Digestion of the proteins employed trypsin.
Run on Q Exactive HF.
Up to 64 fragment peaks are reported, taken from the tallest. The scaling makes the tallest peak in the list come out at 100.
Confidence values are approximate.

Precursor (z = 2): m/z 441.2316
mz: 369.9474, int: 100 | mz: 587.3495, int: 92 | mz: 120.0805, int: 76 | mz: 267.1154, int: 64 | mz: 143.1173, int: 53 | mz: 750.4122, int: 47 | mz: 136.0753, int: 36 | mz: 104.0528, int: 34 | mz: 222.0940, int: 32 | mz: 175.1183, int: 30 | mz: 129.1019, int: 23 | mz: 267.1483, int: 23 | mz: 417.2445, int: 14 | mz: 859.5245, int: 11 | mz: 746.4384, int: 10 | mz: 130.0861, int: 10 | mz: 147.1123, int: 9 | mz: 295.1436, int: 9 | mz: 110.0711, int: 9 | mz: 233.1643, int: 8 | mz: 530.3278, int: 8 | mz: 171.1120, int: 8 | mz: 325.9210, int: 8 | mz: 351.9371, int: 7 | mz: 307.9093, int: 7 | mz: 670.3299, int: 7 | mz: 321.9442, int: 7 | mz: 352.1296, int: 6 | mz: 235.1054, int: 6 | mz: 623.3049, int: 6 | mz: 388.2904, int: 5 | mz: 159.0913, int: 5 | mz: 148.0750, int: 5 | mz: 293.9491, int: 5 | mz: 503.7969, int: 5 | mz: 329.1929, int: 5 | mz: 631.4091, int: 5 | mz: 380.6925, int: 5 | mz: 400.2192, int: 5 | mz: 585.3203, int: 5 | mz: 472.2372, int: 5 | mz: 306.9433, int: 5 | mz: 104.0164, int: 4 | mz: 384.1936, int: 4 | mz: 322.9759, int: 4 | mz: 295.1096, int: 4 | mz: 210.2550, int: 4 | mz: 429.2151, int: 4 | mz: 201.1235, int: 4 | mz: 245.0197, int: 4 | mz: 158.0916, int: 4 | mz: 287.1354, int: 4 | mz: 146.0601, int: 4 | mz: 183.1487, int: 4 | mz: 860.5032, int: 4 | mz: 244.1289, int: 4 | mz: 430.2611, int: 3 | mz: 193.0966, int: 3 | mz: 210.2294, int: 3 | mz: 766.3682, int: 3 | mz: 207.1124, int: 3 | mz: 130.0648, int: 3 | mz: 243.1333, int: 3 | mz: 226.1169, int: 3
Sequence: MYGILER
Est. probability: 99%
PTMs: none
Chemical formula: C39H64N10O11S
Share of listed intensity explained: 39%
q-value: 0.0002
Observed mass: 880.449 Da
Stretches of unproven order: L5-E6
Identified fragments:
imm M 104.0528
imm Y 136.0753
y_1-NH3 158.0916
y_1 175.1183
a_2 267.1154
y_2-NH3 287.1354
b_2 295.1096
b_3 352.1296
y_3-NH3 400.2192
y_3 417.2445
y_4 530.3278
y_5 587.3495
y_6 750.4122
Looks chimeric with: GLFFIDKDLKK/3 at m/z 441.93, with y_1 147.1123, b_2 171.1120, y_3 388.2904, y_5 631.4091, y_6 746.4384, y_7 859.5245